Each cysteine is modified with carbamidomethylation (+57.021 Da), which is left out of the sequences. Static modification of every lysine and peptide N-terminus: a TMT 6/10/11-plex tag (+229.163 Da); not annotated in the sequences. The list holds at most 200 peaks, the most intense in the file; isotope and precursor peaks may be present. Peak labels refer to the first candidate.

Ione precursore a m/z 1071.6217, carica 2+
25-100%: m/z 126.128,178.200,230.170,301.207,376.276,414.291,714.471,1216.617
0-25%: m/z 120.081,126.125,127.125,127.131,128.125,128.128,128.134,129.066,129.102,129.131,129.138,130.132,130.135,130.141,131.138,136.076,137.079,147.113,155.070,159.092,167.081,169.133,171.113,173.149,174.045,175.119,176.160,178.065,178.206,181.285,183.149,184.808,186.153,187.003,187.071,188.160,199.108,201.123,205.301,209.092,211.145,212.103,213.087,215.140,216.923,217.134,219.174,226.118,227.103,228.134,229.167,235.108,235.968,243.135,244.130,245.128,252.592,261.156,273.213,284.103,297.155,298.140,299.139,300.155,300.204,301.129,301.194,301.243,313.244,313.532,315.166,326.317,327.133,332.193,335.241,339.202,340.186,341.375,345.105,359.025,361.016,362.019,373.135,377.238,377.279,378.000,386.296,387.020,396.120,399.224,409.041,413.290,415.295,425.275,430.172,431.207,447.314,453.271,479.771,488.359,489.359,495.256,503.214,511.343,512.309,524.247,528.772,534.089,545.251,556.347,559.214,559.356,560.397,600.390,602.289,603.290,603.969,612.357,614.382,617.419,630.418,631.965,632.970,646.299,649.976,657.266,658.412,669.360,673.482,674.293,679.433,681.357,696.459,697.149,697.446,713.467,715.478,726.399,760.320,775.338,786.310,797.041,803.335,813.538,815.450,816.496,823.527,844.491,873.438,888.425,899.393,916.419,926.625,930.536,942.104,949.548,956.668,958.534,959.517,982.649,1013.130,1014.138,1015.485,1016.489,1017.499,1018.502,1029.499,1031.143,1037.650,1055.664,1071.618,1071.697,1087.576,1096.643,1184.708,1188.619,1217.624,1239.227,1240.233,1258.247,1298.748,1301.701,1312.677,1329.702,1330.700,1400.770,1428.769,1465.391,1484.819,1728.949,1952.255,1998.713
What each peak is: 120.081: F immonium | 126.125: tag reporter | 126.128: tag reporter | 127.125: tag reporter | 127.131: tag reporter | 128.125: tag reporter | 128.128: tag reporter | 128.134: tag reporter | 129.131: tag reporter | 129.138: tag reporter | 130.132: tag reporter | 130.135: tag reporter | 130.141: tag reporter | 131.138: tag reporter | 159.092: W immonium | 183.149: int. LP-CO | 211.145: int. LP | 215.140: int. EI-CO | 217.134: int. PF-CO | 226.118: int. PQ | 230.170: tag ion | 243.135: int. EI | 245.128: int. PF | 273.213: a1 | 301.129: int. WN | 301.207: b1 | 339.202: int. PQI | 373.135: int. NEE | 376.276: y1 | 377.279: y1 13C | 386.296: a2 | 414.291: b2 | 415.295: b2 13C | 430.172: int. WNE | 431.207: int. PFW | 489.359: y2 | 511.343: b3 | 545.251: int. PFWN | 559.214: int. WNEE | 600.390: y3-NH3 | 617.419: y3 | 630.418: a4 | 658.412: b4 | 674.293: int. PFWNE | 696.459: y4-H2O | 697.446: y4-NH3 | 714.471: y4 | 715.478: y4 13C | 803.335: int. PFWNEE | 813.538: y5 | 816.496: a5 | 844.491: b5 | 926.625: y6 | 930.536: a6 | 958.534: b6 | 1037.650: y7-H2O | 1055.664: y7 | 1071.618: precursor^2 | 1087.576: b7 | 1184.708: y8 | 1188.619: a8 | 1216.617: b8 | 1217.624: b8 13C | 1298.748: y9 | 1301.701: a9 | 1312.677: b9-NH3 | 1329.702: b9 | 1330.700: b9 13C | 1400.770: a10 | 1428.769: b10 | 1484.819: y10 | 1728.949: y12
ID: ALPFWNEEIVPQIK [99%]
Formula: C97[13C]8H162N20[15N]2O25
Monoisotopic mass: 2141.2291 Da
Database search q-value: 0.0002
From protein: Phosphoglycerate mutase 1 (Pgam1, Q9DBJ1)
Position in protein: 163-176
Neutral mass: 2141.229 Da

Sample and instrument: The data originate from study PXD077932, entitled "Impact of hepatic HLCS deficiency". The sample was obtained from Mus musculus. The sample: run type: fraction series; material: liver; genotype: Hlcs floxed; time: 24 h fasted; tmt mix: eGFP-injected control and iCre-injected Hlcs liver knockout; fraction: 4. Digest: trypsin. Acquired on Orbitrap Fusion Lumos with HCD.